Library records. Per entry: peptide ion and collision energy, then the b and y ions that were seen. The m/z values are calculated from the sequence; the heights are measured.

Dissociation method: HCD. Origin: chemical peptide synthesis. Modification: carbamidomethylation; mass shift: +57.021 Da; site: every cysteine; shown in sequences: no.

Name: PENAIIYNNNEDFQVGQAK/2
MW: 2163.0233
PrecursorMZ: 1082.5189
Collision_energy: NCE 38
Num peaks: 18
147.113 6 y_1+
218.150 15 y_2+
227.103 42 b_2+
341.146 79 b_3+
346.208 5 y_3+
403.230 37 y_4+
412.183 100 b_4+
502.298 20 y_5+
525.267 22 b_5+
630.357 9 y_6+
638.351 3 b_6+
777.425 10 y_7+
892.452 7 y_8+
1021.495 2 y_9+
1135.538 3 y_10+
1249.581 2 y_11+
1363.624 2 y_12+
1526.687 3 y_13+

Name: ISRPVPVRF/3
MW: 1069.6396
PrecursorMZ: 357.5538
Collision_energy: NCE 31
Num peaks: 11
166.086 13 y_1+
201.123 7 b_2+
259.658 6 y_4++
322.187 7 y_2+
357.224 27 b_3+
421.256 13 y_3+
435.769 8 y_7++
479.285 100 y_8++
518.309 83 y_4+
553.346 9 b_5+
714.430 55 y_6+

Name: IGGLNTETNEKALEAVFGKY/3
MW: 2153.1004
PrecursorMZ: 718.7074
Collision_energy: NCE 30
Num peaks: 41
171.113 46 b_2+
182.081 10 y_1+
228.134 78 b_3+
310.176 29 y_2+
341.218 12 b_4+
367.198 44 y_3+
455.261 6 b_5+
514.266 55 y_4+
556.309 3 b_6+
563.319 3 y_10++
613.334 16 y_5+
614.812 5 b_12++
627.840 2 y_11++
671.354 2 b_13++
684.372 20 y_6+
684.862 5 y_12++
735.385 17 y_13++
735.875 17 b_14++
771.394 4 b_15++
786.399 5 b_8+
799.907 18 y_14++
813.414 19 y_7+
820.928 2 b_16++
850.430 28 y_15++
900.442 1 b_9+
907.452 59 y_16++
926.498 12 y_8+
963.994 8 y_17++
992.505 29 y_18++
997.535 15 y_9+
1021.015 100 y_19++
1029.485 3 b_10+
1125.630 5 y_10+
1157.580 1 b_11+
1228.617 4 b_12+
1254.673 3 y_11+
1341.701 1 b_13+
1368.716 3 y_12+
1469.763 5 y_13+
1470.743 6 b_14+
1598.806 2 y_14+

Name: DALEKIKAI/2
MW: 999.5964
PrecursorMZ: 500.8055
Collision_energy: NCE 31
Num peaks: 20
132.102 47 y_1+
187.071 100 b_2+
203.139 58 y_2+
286.710 1 y_5++
300.155 46 b_3+
331.234 61 y_3+
351.231 9 y_6++
399.740 2 b_7++
407.773 75 y_7++
429.198 31 b_4+
435.258 44 b_8++
443.292 35 y_8++
444.318 27 y_4+
557.293 9 b_5+
572.413 64 y_5+
670.377 53 b_6+
701.456 95 y_6+
798.472 12 b_7+
814.540 37 y_7+
869.509 16 b_8+

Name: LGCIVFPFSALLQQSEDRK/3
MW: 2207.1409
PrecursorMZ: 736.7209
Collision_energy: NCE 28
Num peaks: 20
171.113 5 b_2+
303.214 6 y_2+
331.143 54 b_3+
444.228 10 b_4+
543.296 7 b_5+
634.315 3 y_5+
690.364 2 b_6+
711.373 3 y_12++
759.899 80 y_13++
762.374 5 y_6+
833.433 91 y_14++
882.968 100 y_15++
890.433 6 y_7+
939.510 31 y_16++
1003.517 5 y_8+
1019.525 7 y_17++
1048.036 15 y_18++
1116.601 4 y_9+
1274.670 4 y_11+
1518.791 4 y_13+

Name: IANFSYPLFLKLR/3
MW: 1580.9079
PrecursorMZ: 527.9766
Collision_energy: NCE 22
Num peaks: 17
175.119 2 y_1+
185.128 37 b_2+
299.171 10 b_3+
416.298 2 y_3+
443.797 10 y_7++
446.240 3 b_4+
525.329 11 y_8++
568.845 40 y_9++
642.379 29 y_10++
647.863 2 b_11++
676.450 2 y_5+
699.401 100 y_11++
734.919 46 y_12++
789.535 1 y_6+
886.587 10 y_7+
1049.651 2 y_8+
1136.683 2 y_9+

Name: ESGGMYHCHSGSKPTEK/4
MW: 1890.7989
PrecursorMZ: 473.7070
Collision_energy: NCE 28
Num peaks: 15
147.113 12 y_1+
237.632 12 y_4++
373.706 9 y_7++
377.513 5 y_10+++
417.222 18 y_8++
423.200 14 y_11+++
474.256 35 y_4+
477.554 46 y_12+++
521.234 12 y_13+++
540.242 39 y_14+++
559.249 100 y_15+++
565.767 16 y_10++
588.259 48 y_16+++
634.296 18 y_11++
715.828 10 y_12++

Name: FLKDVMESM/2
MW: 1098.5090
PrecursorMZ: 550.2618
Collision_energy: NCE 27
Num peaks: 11
150.058 78 y_1+
237.090 100 y_2+
261.160 16 b_2+
432.220 6 b_7++
475.736 9 b_8++
603.350 11 b_5+
734.391 30 b_6+
839.364 30 y_7+
863.433 48 b_7+
950.465 22 b_8+
952.448 11 y_8+

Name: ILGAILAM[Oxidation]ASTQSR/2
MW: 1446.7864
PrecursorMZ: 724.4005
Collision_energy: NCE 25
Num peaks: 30
175.119 4 y_1+
227.175 19 b_2+
262.151 12 y_2+
284.197 16 b_3+
355.234 70 b_4+
390.210 7 y_3+
434.203 2 y_8++
468.318 50 b_5+
490.745 7 y_9++
491.257 12 y_4+
547.287 8 y_10++
578.289 25 y_5+
581.402 20 b_6+
582.806 3 y_11++
611.316 13 y_12++
649.326 27 y_6+
652.439 9 b_7+
667.858 11 y_13++
796.362 41 y_7+
799.475 6 b_8+
867.399 82 y_8+
870.512 7 b_9+
957.544 4 b_10+
980.483 100 y_9+
1058.591 2 b_11+
1093.567 37 y_10+
1164.604 4 y_11+
1186.650 3 b_12+
1221.626 37 y_12+
1334.710 2 y_13+

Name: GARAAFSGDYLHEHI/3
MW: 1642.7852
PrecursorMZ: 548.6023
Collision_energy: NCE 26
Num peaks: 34
129.066 2 b_2+
132.102 42 y_1+
268.135 26 y_4++
269.161 24 y_2+
287.658 5 b_6++
324.677 25 y_5++
331.174 11 b_7++
359.685 3 b_8++
398.203 22 y_3+
406.208 58 y_6++
417.199 30 b_9++
427.241 17 b_5+
463.722 17 y_7++
492.233 22 y_8++
498.730 15 b_10++
535.262 82 y_4+
535.749 24 y_9++
555.272 7 b_11++
574.310 33 b_6+
609.283 4 y_10++
623.802 25 b_12++
648.346 52 y_5+
661.342 17 b_7+
680.320 6 y_12++
688.323 29 b_13++
718.363 16 b_8+
756.853 100 b_14++
811.410 22 y_6+
833.390 83 b_9+
926.437 12 y_7+
983.458 16 y_8+
996.453 38 b_10+
1070.490 9 y_9+
1109.537 16 b_11+

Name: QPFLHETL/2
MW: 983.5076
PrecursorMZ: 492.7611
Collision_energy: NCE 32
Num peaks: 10
132.102 100 y_1+
233.150 71 y_2+
362.192 4 y_3+
427.214 16 b_7++
428.732 10 y_7++
499.251 63 y_4+
612.335 25 y_5+
759.404 29 y_6+
853.420 7 b_7+
856.456 5 y_7+

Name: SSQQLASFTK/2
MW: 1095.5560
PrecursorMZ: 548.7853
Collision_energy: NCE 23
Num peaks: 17
147.113 13 y_1+
175.071 29 b_2+
248.160 16 y_2+
303.130 11 b_3+
395.229 19 y_3+
431.188 30 b_4+
461.753 85 y_8++
482.261 70 y_4+
505.269 27 y_9++
544.273 28 b_5+
553.298 98 y_5+
615.310 21 b_6+
666.382 83 y_6+
702.342 5 b_7+
794.441 100 y_7+
922.499 34 y_8+
950.458 7 b_9+

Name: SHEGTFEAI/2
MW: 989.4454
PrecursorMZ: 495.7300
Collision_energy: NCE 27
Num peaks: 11
132.102 87 y_1+
203.139 55 y_2+
225.098 12 b_2+
354.141 11 b_3+
394.664 11 b_7++
411.162 5 b_4+
430.183 4 b_8++
512.210 17 b_5+
659.278 28 b_6+
788.321 100 b_7+
859.358 73 b_8+